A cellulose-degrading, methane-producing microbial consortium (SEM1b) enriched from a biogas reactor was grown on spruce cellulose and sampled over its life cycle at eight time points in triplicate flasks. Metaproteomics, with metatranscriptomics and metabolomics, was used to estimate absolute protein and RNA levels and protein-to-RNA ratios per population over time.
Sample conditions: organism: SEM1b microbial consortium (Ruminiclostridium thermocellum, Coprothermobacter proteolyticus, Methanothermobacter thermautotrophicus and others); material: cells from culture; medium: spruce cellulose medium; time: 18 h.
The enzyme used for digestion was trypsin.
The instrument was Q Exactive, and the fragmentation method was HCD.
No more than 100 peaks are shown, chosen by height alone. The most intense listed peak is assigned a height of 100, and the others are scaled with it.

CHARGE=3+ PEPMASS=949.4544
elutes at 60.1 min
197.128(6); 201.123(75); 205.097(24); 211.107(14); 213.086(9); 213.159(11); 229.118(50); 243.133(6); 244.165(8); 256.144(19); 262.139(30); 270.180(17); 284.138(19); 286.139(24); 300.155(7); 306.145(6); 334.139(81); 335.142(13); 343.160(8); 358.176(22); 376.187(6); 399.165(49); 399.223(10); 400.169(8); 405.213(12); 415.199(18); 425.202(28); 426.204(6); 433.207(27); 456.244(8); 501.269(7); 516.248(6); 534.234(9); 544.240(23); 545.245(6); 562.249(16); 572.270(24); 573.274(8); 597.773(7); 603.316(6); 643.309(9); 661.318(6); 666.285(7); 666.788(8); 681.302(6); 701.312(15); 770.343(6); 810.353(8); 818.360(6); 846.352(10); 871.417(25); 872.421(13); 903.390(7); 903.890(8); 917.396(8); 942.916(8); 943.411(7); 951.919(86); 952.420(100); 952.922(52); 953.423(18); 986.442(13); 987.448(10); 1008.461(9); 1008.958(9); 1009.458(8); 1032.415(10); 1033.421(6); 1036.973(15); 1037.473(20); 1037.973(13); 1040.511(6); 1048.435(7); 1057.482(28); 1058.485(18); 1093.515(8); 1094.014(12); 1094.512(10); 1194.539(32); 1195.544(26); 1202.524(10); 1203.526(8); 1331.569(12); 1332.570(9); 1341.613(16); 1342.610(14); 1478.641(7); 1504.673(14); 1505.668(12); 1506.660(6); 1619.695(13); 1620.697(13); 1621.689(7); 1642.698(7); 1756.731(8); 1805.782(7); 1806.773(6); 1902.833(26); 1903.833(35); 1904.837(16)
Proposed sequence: EVFGEVLGLPWDYFHADGIEFYDK
Estimated probability: 0.99
PTMs: none; Formula: C137H184N28O39; Explained intensity: 88%; Backbone bonds with an ion: 20 of 23; Organism: Acetivibrio thermocellus; Residues the ladder does not order: E1-V2, G18-I19, D23-K24
Ion assignments: 262.139 -> y2 | 425.202 -> y3 | 572.270 -> y4 | 701.312 -> y5 | 871.417 -> y7 | 986.442 -> y8 | 1057.482 -> y9 | 1194.539 -> y10 | 597.773 -> y10^2 | 1341.613 -> y11 | 1504.673 -> y12 | 1619.695 -> y13 | 810.353 -> y13^2 | 1805.782 -> y14 | 903.390 -> y14^2 | 1902.833 -> y15 | 951.919 -> y15^2 | 1008.461 -> y16^2 | 1036.973 -> y17^2 | 1093.515 -> y18^2 | 229.118 -> b2 | 376.187 -> b3 | 433.207 -> b4 | 562.249 -> b5 | 661.318 -> b6 | 942.916 -> y15-H2O^2 | 211.107 -> b2-H2O | 358.176 -> b3-H2O | 415.199 -> b4-H2O | 544.240 -> b5-H2O | 643.309 -> b6-H2O | 201.123 -> a2 | 405.213 -> a4 | 205.097 -> internal FG | 213.159 -> internal VL | 243.133 -> internal IE | 256.144 -> internal PW-CO | 270.180 -> internal VLG | 284.138 -> internal PW | 286.139 -> internal GEV | 300.155 -> internal GIE | 334.139 -> internal FGE | 399.165 -> internal PWD | 399.223 -> internal GEVL | 846.352 -> internal PWDYFH | 335.142 -> internal FGE M+1 | 400.169 -> internal PWD M+1 | 426.204 -> y3 M+1 | 545.245 -> b5-H2O M+1 | 573.274 -> y4 M+1 | 872.421 -> y7 M+1 | 903.890 -> y14^2 M+1 | 943.411 -> y15-H2O^2 M+1 | 952.420 -> y15^2 M+1 | 952.922 -> y15^2 M+2 | 953.423 -> y15^2 M+3 | 987.448 -> y8 M+1 | 1008.958 -> y16^2 M+1 | 1009.458 -> y16^2 M+2 | 1037.473 -> y17^2 M+1 | 1037.973 -> y17^2 M+2 | 1058.485 -> y9 M+1 | 1094.014 -> y18^2 M+1 | 1094.512 -> y18^2 M+2 | 1195.544 -> y10 M+1 | 1342.610 -> y11 M+1 | 1505.668 -> y12 M+1 | 1506.660 -> y12 M+2 | 1620.697 -> y13 M+1 | 1621.689 -> y13 M+2 | 1806.773 -> y14 M+1 | 1903.833 -> y15 M+1 | 1904.837 -> y15 M+2